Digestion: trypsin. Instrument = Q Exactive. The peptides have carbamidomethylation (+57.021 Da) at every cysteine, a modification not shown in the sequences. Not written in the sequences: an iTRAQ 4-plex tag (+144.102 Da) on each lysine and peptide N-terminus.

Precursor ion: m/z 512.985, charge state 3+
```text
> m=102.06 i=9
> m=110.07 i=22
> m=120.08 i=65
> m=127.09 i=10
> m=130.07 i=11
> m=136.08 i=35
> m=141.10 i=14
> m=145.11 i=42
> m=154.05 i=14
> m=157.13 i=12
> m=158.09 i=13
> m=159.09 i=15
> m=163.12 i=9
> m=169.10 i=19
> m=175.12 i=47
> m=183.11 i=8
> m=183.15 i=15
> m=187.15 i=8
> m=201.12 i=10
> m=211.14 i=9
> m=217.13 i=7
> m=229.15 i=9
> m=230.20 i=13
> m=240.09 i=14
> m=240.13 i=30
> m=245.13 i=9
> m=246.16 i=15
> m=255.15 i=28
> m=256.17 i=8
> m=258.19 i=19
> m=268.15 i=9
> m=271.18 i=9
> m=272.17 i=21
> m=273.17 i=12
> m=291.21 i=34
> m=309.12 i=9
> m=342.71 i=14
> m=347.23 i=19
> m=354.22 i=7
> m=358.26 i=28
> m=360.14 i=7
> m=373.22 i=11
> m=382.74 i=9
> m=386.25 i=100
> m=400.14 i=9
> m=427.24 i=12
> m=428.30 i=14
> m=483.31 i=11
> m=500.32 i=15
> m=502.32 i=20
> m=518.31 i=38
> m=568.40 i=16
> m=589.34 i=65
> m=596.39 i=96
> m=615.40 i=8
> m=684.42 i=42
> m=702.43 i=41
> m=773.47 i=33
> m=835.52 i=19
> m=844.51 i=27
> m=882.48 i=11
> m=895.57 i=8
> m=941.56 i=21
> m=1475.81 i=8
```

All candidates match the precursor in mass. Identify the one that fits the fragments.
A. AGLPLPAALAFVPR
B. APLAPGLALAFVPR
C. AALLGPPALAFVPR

It's A: AGLPLPAALAFVPR.

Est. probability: 0.99
Matched peaks:
b3	386.25
b5	596.39
F immonium	120.08
y5	589.34
y1	175.12
tag ion	145.11
y6	702.43
y4	518.31
y7	773.47
int. PAA	240.13
a3	358.26
y2-NH3	255.15
y8	844.51
y2	272.17
y9	941.56
int. PA	169.10
b8	835.52
a5	568.40
int. LP-CO	183.15
int. PA-CO	141.10
y1-NH3	158.09
b2	273.17
b4	483.31
int. LP	211.14
int. AAL	256.17
y3-NH3	354.22